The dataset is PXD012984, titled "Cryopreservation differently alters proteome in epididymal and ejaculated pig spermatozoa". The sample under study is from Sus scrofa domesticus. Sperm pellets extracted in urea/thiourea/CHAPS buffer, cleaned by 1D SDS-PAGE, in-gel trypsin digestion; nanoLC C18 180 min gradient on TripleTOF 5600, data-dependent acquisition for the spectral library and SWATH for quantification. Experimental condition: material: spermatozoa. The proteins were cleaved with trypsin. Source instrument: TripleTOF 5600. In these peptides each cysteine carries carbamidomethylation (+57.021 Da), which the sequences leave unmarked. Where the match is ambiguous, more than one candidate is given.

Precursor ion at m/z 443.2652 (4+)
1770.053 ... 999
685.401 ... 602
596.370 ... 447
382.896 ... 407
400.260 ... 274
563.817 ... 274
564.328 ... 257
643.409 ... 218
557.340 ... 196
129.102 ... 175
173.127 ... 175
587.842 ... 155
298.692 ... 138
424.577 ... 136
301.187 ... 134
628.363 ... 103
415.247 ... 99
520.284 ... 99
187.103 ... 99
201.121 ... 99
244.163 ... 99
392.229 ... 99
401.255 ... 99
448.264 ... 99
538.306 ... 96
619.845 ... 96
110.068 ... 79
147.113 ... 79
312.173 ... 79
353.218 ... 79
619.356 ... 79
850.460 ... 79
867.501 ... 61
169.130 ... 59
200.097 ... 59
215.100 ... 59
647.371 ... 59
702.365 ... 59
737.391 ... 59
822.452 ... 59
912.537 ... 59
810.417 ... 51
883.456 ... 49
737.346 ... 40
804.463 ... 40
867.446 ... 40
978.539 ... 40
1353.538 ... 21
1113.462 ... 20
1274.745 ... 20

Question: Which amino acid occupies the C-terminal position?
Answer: K, lysine.

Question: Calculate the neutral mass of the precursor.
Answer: 1769.032 Da. Working: subtract the proton mass 1.00728 from the m/z, then multiply by 4.

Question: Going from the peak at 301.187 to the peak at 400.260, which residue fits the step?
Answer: The peaks are 99.073 apart, matching valine (V) with residue mass 99.068.

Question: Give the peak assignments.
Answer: 129.10 y1-H2O | 147.11 y1 | 244.16 y2 | 298.69 y6^2 | 301.19 y3 | 353.22 int PVVG | 392.23 b10^3 | 400.26 y4 | 424.58 b11^3 | 538.31 b9^2 | 587.84 b10^2 | 596.37 y6 | 685.40 y13-NH3^2 | 850.46 b7 | 978.54 b8 | 1770.05 parent

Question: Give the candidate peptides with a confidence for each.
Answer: LRNESHLKPVPVVGPK (almost certain, 99%)

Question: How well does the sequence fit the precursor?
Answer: theoretical_mz=443.2651; error=+0.3 ppm.

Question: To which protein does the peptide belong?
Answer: Uncharacterized protein (A0A4X1SZS1), residues 211 to 226 (other genes whose proteins hold it: 11).

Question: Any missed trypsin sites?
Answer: 1: after R2.